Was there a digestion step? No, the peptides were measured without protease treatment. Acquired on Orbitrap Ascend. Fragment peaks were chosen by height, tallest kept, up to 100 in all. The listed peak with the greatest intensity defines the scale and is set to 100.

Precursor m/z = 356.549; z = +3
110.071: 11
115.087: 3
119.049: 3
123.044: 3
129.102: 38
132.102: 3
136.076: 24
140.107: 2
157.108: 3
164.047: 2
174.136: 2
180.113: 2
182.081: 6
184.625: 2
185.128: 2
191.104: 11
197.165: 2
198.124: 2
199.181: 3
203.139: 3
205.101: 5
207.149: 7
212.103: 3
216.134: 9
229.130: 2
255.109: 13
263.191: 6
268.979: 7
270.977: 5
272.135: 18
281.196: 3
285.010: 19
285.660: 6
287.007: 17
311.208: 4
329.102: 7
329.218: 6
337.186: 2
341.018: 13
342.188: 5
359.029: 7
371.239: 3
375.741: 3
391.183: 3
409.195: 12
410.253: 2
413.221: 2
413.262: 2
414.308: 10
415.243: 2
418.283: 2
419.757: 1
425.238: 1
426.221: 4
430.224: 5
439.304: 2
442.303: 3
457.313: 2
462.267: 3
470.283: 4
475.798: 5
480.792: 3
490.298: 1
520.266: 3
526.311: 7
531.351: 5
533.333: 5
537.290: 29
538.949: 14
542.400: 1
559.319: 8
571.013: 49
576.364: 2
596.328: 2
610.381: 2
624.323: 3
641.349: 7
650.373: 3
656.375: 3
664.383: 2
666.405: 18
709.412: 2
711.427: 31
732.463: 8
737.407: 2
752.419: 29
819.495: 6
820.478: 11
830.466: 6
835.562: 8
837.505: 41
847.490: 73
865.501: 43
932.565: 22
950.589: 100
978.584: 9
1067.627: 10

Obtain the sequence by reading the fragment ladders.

In neutral form, the 3+ precursor at m/z 356.549 has a mass of 1066.625 Da.

With a proton (1.007) as the starting point, the b ladder from the N-terminus reads:
b2 272.135: +271.128 = possibly D + R (order not shown)
b3 409.195: +137.060 = H
b4 537.290: +128.095 = K
b5 624.323: +87.033 = S
b6 752.419: +128.096 = K
b7 865.501: +113.082 = L/I
b8 978.584: +113.083 = L/I
From: last b ion; to: whole peptide (MH+ - H2O); difference: 71.04 = A

These singly charged ions give only part of the sequence: [271.128 Da]HKSKLLA. Read L as L or I.

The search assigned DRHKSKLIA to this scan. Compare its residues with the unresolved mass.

DR weighs 271.128, for the gap of 271.128.
Peptide mass: 1066.625 Da (calculated).

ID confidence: 0.99
Labelled peaks: 950.589 -> a(8), 847.490 -> b(7)-18, 865.501 -> b(7), 837.505 -> a(7), 752.419 -> b(6), 537.290 -> b(4), 272.135 -> b(2), 255.109 -> b(2)-17, 409.195 -> b(3), 110.071 -> imm H, 1067.627 -> precursor, 978.584 -> b(8), 329.218 -> int(SKL), 205.101 -> b(3)^2, 531.351 -> y(5), 311.208 -> int(SKL-18), 442.303 -> int(SKLI), 203.139 -> y(2), 391.183 -> b(3)-18, 480.792 -> b(8)-18^2, 624.323 -> b(5), 520.266 -> b(4)-17, 185.128 -> y(2)-18, 596.328 -> a(5), 457.313 -> int(KSKL)
Likely also present: RKQPPSSRL [z=3] - 132.102 -> y(1), 413.262 -> b(3), 462.267 -> y(4), 559.319 -> y(5), 656.375 -> y(6)